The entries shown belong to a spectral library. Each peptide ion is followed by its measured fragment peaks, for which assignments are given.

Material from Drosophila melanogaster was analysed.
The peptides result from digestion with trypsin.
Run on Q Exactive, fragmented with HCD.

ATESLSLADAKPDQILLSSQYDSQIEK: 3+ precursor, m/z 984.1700
101.071 25 immonium Q
102.055 26 immonium E
129.102 83 y1-H2O
130.086 18 y1-NH3
136.076 17 immonium Y
145.097 19 a2
147.113 28 y1
155.081 29 b2-H2O
173.092 35 b2
173.128 21 SL-CO internal
200.139 17 AK internal
201.123 37 SL internal
213.087 17 PD internal
215.139 29
216.098 26 SQ internal
258.145 24 y2-H2O
276.155 28 y2
284.123 34 b3-H2O
300.118 21
341.145 42 PDQ internal
360.140 55
371.155 38 b4-H2O
389.167 26 b4
389.238 27 y3
454.225 23
466.233 24
484.238 37 b5-H2O
553.259 23
567.313 18 PDQIL internal
571.273 19 b6-H2O
604.330 53 y5
684.357 19 b7-H2O
719.358 35 y6
839.424 23
882.418 57 y7
1010.478 24 y8
1097.510 60 y9
1184.543 100 y10
1297.626 55 y11
1410.710 24 y12
Probability correct: 0.99

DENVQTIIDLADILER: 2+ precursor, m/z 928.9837
159.076 8
175.119 27 y1
183.149 8
186.123 22 NV-CO internal
201.123 11 ID-CO internal
212.103 10 QT-H2O internal
214.118 9 NV internal
217.082 22 a2
229.117 11 ID internal
230.113 13 QT internal
244.093 7 EN internal
245.076 64 b2
280.165 8
298.176 9
304.160 9 y2
331.124 7 a3
341.108 10 b3-H2O
359.119 100 b3
413.165 11
417.245 17 y3
430.192 23 a4
458.187 38 b4
530.329 45 y4
569.218 7 b5-NH3
645.356 17 y5
669.283 11 b6-H2O
670.272 8 b6-NH3
687.289 7 b6
716.393 24 y6
782.368 7 b7-H2O
829.477 47 y7
944.503 58 y8
1037.512 9
1057.588 90 y9
1170.672 43 y10
1184.582 13
1271.719 62 y11
1381.767 12 y12-H2O
1382.763 24 y12-NH3
1399.779 37 y12
Probability correct: 0.99

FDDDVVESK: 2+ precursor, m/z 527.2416
102.055 3 immonium E
103.054 3
104.053 4
110.072 7
120.081 100 immonium F
129.102 29 y1-H2O
130.087 6 y1-NH3
136.076 19
147.113 9 y1
159.092 7
175.119 7
185.128 3
191.118 3
201.123 3
216.134 4 y2-H2O
217.098 11
226.155 9
233.165 11
234.145 16 y2
235.108 12 a2
244.166 16
249.160 5
263.103 7 b2
323.172 3
330.130 8 DDV internal
345.177 9 y3-H2O
346.088 7 DDD internal
363.187 8 y3
445.157 6 DDDV internal
462.256 9 y4
549.258 6
561.326 5 y5
566.330 23
676.353 4 y6
678.302 5
777.374 5
791.358 8
791.483 4
906.405 8 y8
921.406 4
Probability correct: 0.99